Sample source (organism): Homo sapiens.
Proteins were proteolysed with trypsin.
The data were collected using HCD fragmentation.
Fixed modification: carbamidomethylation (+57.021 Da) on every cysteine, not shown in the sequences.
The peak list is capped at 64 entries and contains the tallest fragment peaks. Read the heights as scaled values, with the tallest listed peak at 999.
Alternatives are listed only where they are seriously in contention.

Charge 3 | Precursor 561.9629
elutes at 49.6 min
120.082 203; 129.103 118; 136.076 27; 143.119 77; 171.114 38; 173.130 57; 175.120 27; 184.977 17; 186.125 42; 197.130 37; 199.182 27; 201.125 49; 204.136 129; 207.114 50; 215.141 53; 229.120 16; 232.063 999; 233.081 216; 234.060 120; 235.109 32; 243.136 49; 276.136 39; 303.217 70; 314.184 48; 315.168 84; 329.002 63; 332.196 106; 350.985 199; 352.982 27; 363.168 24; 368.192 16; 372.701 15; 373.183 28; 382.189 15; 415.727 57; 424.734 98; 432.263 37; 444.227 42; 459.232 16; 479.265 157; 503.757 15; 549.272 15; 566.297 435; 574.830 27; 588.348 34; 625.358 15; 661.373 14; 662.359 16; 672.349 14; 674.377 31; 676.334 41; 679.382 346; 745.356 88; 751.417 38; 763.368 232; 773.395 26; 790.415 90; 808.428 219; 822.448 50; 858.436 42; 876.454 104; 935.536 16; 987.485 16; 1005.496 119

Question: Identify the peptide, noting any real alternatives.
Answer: FGKVEDSLELSFQGK
Confidence in the match: secure
Competing matches: n/a

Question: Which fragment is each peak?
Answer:
  120.082 F immonium
  129.103 y1-H2O
  173.130 int(SL-CO)
  186.125 y2-H2O
  201.125 int(SL)
  204.136 y2
  207.114 int(SF-CO)
  215.141 int(LE-CO)
  229.120 int(VE)
  235.109 int(SF)
  243.136 int(LE)
  276.136 int(FQ)
  314.184 y3-H2O
  315.168 y3-NH3
  332.196 y3
  363.168 int(SFQ)
  373.183 b7-H2O++
  382.189 b7++
  432.263 b4
  479.265 y4
  549.272 y5-NH3
  566.297 y5
  661.373 y6-H2O
  662.359 y6-NH3
  676.334 b6
  679.382 y6
  745.356 b7-H2O
  763.368 b7
  790.415 y7-H2O
  808.428 y7
  858.436 b8-H2O
  876.454 b8
  987.485 b9-H2O
  1005.496 b9

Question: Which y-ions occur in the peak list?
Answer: y2, y3, y4, y5, y6 and y7.

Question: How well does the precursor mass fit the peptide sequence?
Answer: +9.1 ppm, based on a calculated m/z of 561.9578.

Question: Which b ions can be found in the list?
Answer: b4, b6, b7, b8 and b9.

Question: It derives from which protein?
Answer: Ribitol-5-phosphate transferase FKTN (FKTN, O75072), residues 346 to 360.